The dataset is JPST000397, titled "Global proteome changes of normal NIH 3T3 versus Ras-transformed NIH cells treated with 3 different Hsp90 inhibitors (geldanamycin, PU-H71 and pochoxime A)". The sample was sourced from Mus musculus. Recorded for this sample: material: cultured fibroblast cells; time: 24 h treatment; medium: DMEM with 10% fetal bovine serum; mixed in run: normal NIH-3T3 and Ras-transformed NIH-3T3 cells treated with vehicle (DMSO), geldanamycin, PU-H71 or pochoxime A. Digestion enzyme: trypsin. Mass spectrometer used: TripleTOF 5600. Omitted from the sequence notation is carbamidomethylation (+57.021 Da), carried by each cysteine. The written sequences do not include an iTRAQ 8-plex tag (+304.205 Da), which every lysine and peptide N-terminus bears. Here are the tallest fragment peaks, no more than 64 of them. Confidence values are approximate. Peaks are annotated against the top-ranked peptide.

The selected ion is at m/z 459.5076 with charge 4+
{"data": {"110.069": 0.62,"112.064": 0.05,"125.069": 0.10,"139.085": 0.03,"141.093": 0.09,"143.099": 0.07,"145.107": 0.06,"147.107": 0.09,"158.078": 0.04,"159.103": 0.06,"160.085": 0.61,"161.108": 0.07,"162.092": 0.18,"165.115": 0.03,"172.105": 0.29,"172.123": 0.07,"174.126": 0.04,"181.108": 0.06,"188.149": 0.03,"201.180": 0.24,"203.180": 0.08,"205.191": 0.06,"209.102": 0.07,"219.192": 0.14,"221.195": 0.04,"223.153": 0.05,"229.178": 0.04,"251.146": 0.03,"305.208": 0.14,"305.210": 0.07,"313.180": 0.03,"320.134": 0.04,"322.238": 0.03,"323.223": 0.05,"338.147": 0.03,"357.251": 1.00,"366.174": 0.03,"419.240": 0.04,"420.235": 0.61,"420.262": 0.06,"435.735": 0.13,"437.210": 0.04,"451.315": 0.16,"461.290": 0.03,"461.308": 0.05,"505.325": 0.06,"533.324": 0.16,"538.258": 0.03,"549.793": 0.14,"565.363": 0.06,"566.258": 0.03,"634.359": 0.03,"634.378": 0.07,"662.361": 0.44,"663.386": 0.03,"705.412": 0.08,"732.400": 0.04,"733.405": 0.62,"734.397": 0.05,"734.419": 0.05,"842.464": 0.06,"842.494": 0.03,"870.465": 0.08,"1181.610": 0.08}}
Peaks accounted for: 451.315 (y1 +K) | 565.363 (y2 +N) | 420.235 (b1 +D) | 533.324 (b2 +L) | 662.361 (b3 +E) | 733.405 (b4 +A) | 870.465 (b5 +H) | 435.735 (b5^2) | 549.793 (b7^2 +ID) | 1181.610 (b8-H2O) | 505.325 (a2) | 634.378 (a3) | 705.412 (a4) | 842.464 (a5) | 181.108 (internal-AH-CO) | 209.102 (internal-AH) | 320.134 (internal-EAH-H2O) | 338.147 (internal-EAH) | 366.174 (internal-HID) | 110.069 (imm H) | 305.210 (cleaved tag)
Peptide call: DLEAHIDTANK 99%
Formula: C65[13C]14H131N21[15N]2O26 | Error: -1.8 ppm | Intensity explained: 46% | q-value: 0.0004 | Source protein: Myosin-9 (Myh9, Q8VDD5) | Protein's organism: Mus musculus | Neutral mass: 1834.001 Da | Order not shown by the fragments: I6-D7, T8-A9